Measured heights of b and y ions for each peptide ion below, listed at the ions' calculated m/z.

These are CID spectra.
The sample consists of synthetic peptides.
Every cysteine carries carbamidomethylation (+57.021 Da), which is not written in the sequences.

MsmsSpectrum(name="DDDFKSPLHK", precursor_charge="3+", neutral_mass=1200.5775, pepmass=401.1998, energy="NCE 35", peaks={142.589: (1, "y2^2"), 147.113: (5, "y1"), 199.132: (4, "y3^2"), 231.061: (30, "b2"), 247.658: (11, "y4^2"), 284.172: (11, "y2"), 291.174: (12, "y5^2"), 311.129: (4, "b5^2"), 346.088: (29, "b3"), 354.645: (4, "b6^2"), 355.221: (14, "y6^2"), 397.256: (1, "y3"), 428.756: (61, "y7^2"), 486.269: (100, "y8^2"), 493.157: (8, "b4"), 494.309: (27, "y4"), 528.243: (18, "b9^2"), 543.783: (38, "y9^2"), 581.341: (14, "y5"), 621.251: (3, "b5"), 708.284: (4, "b6"), 709.436: (2, "y6"), 805.336: (1, "b7"), 856.504: (1, "y7"), 918.420: (2, "b8"), 971.531: (1, "y8")})

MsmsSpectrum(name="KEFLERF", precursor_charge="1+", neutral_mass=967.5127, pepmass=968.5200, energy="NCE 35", peaks={322.187: (9, "y2"), 405.213: (1, "b3"), 451.230: (1, "y3"), 518.297: (4, "b4"), 564.314: (15, "y4"), 647.340: (7, "b5"), 711.382: (100, "y5"), 803.441: (49, "b6"), 840.425: (7, "y6")})

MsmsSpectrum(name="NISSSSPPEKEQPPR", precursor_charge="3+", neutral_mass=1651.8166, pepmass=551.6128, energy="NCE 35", peaks={175.119: (1, "y1"), 185.116: (1, "y3^2"), 228.134: (8, "b2"), 249.145: (1, "y4^2"), 272.172: (1, "y2"), 313.666: (1, "y5^2"), 315.166: (2, "b3"), 369.224: (2, "y3"), 377.714: (1, "y6^2"), 402.198: (1, "b4"), 489.230: (1, "b5"), 497.283: (1, "y4"), 514.256: (2, "b10^2"), 576.262: (1, "b6"), 578.778: (1, "b11^2"), 582.804: (2, "y10^2"), 626.320: (5, "y11^2"), 626.326: (5, "y5"), 642.807: (2, "b12^2"), 669.836: (10, "y12^2"), 673.315: (1, "b7"), 691.333: (3, "b13^2"), 713.352: (100, "y13^2"), 754.421: (1, "y6"), 769.894: (1, "y14^2"), 770.368: (2, "b8"), 883.463: (1, "y7"), 899.411: (1, "b9"), 980.516: (1, "y8"), 1027.505: (1, "b10"), 1077.569: (1, "y9"), 1156.548: (1, "b11"), 1164.601: (1, "y10"), 1284.607: (1, "b12"), 1338.665: (1, "y12")})

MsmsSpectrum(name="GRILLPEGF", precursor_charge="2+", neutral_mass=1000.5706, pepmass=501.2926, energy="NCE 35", peaks={166.086: (5, "y1"), 214.130: (1, "b2"), 223.108: (9, "y2"), 277.195: (1, "b5^2"), 325.721: (1, "b6^2"), 327.214: (1, "b3"), 352.150: (1, "y3"), 390.242: (1, "b7^2"), 418.753: (12, "b8^2"), 440.298: (15, "b4"), 449.203: (91, "y4"), 472.782: (1, "y8^2"), 553.382: (100, "b5"), 562.287: (14, "y5"), 650.435: (2, "b6"), 675.371: (1, "y6"), 779.477: (16, "b7"), 788.455: (1, "y7"), 836.499: (11, "b8")})

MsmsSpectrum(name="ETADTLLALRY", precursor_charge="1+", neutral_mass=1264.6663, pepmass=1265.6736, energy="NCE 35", peaks={417.162: (1, "b4"), 451.266: (1, "y3"), 518.209: (1, "b5"), 522.303: (2, "y4"), 631.293: (1, "b6"), 635.388: (2, "y5"), 744.377: (1, "b7"), 748.472: (3, "y6"), 815.415: (2, "b8"), 849.519: (100, "y7"), 928.499: (1, "b9"), 964.546: (4, "y8"), 1035.583: (2, "y9"), 1084.600: (22, "b10"), 1136.631: (16, "y10")})

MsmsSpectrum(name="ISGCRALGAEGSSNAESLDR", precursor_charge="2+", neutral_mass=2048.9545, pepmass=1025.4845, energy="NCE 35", peaks={290.146: (1, "y2"), 403.230: (2, "y3"), 418.175: (1, "b4"), 490.262: (39, "y4"), 508.253: (1, "b10^2"), 518.239: (1, "y10^2"), 574.277: (19, "b5"), 582.760: (2, "y11^2"), 618.279: (2, "y12^2"), 619.305: (5, "y5"), 623.796: (1, "b13^2"), 645.314: (8, "b6"), 690.342: (11, "y6"), 703.331: (1, "y14^2"), 716.336: (3, "b15^2"), 758.398: (20, "b7"), 780.857: (1, "b16^2"), 804.385: (7, "y7"), 815.419: (12, "b8"), 816.900: (11, "y16^2"), 824.373: (2, "b17^2"), 880.915: (1, "b18^2"), 886.456: (17, "b9"), 891.417: (12, "y8"), 896.916: (5, "y17^2"), 925.427: (22, "y18^2"), 978.449: (9, "y9"), 1015.499: (66, "b10"), 1035.470: (76, "y10"), 1072.520: (7, "b11"), 1159.552: (7, "b12"), 1164.513: (22, "y11"), 1235.550: (17, "y12"), 1246.584: (8, "b13"), 1292.571: (59, "y13"), 1360.627: (15, "b14"), 1405.655: (24, "y14"), 1431.665: (8, "b15"), 1476.693: (38, "y15"), 1560.707: (63, "b16"), 1647.739: (4, "b17"), 1760.823: (4, "b18"), 1875.850: (100, "b19")})